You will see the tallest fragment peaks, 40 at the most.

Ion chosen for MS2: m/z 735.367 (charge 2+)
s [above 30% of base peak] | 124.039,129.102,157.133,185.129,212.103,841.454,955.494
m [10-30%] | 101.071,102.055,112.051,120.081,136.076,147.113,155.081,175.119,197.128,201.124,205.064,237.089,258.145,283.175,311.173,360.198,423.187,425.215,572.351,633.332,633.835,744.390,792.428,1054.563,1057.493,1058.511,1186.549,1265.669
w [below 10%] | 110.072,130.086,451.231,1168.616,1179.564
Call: GM[+15.9949]PNVNPGDVIQGR
Probability correct: 90%
Close rivals: none close
Mods: oxidation on M2; Formula: C60H100N20O21S; Explained intensity: 48%; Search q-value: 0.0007; From protein: Elongation factor Ts, mitochondrial (EFTS, A0A9D4U034); Residues: 235-248
Peaks accounted for: 101.071 imm. Q, 175.119 y1, 205.064 b2, 311.173 internal-PNV, 360.198 y3, 425.215 internal-PNVN, 451.231 b5-CH4SO, 572.351 y5, 633.332 y12^2, 633.835 y12^2+i, 744.390 y7, 841.454 y8, 955.494 y9, 1054.563 y10, 1168.616 y11, 1265.669 y12

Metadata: The origin of the sample is Chlorella vulgaris. Sample conditions: material: whole cells; treatment: spark discharge; extract: pellet; time: directly processed. The protein sample was treated with trypsin for digestion. The fragmentation method was HCD, and the measurements were made on Q Exactive.